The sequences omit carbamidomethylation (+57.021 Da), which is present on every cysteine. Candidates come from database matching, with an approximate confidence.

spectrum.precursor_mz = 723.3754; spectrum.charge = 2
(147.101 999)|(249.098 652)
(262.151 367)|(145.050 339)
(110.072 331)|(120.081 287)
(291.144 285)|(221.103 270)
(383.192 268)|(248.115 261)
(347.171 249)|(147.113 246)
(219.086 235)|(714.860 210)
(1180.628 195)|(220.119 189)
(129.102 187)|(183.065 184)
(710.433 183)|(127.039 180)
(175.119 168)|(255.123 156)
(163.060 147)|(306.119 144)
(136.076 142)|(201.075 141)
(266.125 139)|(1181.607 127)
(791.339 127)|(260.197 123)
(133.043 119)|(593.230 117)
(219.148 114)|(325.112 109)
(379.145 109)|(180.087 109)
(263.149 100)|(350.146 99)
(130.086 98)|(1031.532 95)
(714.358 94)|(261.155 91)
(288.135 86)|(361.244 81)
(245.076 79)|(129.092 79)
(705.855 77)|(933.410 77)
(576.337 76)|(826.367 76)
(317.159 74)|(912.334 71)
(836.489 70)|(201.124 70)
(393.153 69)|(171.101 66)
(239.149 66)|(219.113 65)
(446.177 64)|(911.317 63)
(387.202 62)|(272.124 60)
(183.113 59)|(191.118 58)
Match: QHGSAELFNTTLK (secure)
PTMs: none
Theoretical neutral mass: 1444.7310 Da
Mass error: +3.6 ppm
Matched intensity: 32%
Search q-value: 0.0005
Assignments: 110.072 -> H immonium, 120.081 -> F immonium, 129.102 -> y1-H2O, 130.086 -> y1-NH3, 147.113 -> y1, 248.115 -> b2-H2O, 249.098 -> b2-NH3, 260.197 -> y2, 266.125 -> b2, 306.119 -> b3-NH3, 361.244 -> y3, 393.153 -> b4-NH3, 576.337 -> y5, 593.230 -> b6-NH3, 714.860 -> p-NH3^2, 836.489 -> y7, 1180.628 -> y11

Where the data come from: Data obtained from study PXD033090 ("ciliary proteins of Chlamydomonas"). The sample was prepared from Chlamydomonas reinhardtii. Cilia isolated by pH shock deciliation and sucrose gradient; RIPA lysis, acetone precipitation, reduction/alkylation, trypsin digestion in SDC; nano-LC C18 (EASY-nLC1200) on Q Exactive HF-X, DDA top 20 HCD; label-free quantification. Sample details: strain: 21gr (CC-1690, mt+); genotype: wild type; material: cilia. Proteolysis was carried out with trypsin. Fragmentation technique: HCD.